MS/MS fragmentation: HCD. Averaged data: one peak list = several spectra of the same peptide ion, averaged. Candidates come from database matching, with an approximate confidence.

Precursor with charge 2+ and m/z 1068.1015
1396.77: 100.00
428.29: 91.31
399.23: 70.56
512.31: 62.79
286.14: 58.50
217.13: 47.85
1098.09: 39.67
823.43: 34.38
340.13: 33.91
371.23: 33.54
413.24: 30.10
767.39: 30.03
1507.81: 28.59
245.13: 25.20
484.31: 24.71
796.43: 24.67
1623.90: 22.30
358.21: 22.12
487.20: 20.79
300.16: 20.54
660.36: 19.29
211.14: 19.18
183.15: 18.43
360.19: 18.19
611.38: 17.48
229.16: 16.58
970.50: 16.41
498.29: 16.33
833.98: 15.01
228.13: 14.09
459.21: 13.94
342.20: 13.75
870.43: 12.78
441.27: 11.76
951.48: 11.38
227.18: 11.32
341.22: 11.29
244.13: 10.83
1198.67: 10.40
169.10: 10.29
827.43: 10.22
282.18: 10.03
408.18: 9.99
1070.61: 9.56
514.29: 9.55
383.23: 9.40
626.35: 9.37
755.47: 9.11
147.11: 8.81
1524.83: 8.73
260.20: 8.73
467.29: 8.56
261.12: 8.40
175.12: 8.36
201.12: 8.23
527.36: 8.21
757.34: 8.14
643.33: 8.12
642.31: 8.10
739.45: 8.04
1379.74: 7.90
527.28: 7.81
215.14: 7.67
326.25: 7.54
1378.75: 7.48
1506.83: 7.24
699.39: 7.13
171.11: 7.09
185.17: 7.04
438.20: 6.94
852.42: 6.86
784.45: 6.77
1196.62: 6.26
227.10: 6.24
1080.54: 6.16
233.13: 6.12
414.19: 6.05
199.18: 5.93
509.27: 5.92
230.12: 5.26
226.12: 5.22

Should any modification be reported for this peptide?
No.

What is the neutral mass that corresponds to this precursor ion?
2134.188 Da, which is the difference m/z − 1.00728 multiplied by 2.

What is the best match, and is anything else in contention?
VADLIVQPTGASLDDLVPAIK
Certainty: 0.99

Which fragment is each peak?
147.11 y1+, 260.20 y2+, 428.29 y4+, 527.36 y5+, 755.47 y7+, 1070.61 y10+, 1198.67 y12+, 1396.77 y14+, 1524.83 y15+, 1623.90 y16+, 171.11 b2+, 286.14 b3+, 399.23 b4+, 512.31 b5+, 611.38 b6+, 1379.74 y14-NH3+, 1506.83 y15-H2O+, 1507.81 y15-NH3+, 371.23 a4+, 484.31 a5+, 230.12 internal-TGA, 282.18 internal-PAI, 300.16 internal-ADL, 326.25 internal-LIV, 341.22 internal-IVQ, 342.20 internal-DLI, 413.24 internal-ADLI, 414.19 internal-PTGAS, 441.27 internal-DLIV, 527.28 internal-PTGASL

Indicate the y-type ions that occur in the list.
y1, y2, y4, y5, y7, y10, y12, y14, y15 and y16.